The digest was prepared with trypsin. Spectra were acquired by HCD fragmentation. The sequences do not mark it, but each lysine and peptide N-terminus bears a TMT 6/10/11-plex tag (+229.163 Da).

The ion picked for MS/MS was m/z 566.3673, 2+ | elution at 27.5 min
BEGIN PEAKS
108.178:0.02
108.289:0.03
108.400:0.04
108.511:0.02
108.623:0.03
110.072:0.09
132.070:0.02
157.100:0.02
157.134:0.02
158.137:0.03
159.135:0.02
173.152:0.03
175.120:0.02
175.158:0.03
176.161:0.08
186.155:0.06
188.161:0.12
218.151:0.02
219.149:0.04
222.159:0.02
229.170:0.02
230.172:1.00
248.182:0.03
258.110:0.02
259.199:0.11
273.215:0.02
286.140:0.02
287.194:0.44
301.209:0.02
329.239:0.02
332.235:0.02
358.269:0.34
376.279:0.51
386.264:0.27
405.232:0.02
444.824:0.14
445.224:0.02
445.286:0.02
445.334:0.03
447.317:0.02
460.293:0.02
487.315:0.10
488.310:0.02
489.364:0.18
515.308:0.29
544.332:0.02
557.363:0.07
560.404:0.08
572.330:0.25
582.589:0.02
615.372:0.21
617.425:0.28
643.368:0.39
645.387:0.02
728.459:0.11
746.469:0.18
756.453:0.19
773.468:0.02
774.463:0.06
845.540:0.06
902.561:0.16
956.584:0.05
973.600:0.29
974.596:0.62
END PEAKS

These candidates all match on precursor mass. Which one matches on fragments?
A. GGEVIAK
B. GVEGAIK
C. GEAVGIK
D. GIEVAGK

Selected: B, GVEGAIK.

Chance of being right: 99%
Fragment assignments:
ion	m/z
tag ion	230.172
int. EGA	258.110
a1	259.199
int. VEG	286.140
b1	287.194
a2	358.269
y1	376.279
b2	386.264
a3	487.315
y2	489.364
b3	515.308
a4	544.332
precursor-18(2+)	557.363
y3	560.404
b4	572.330
a5	615.372
y4	617.425
b5	643.368
y5-18	728.459
y5	746.469
b6	756.453
y6	845.540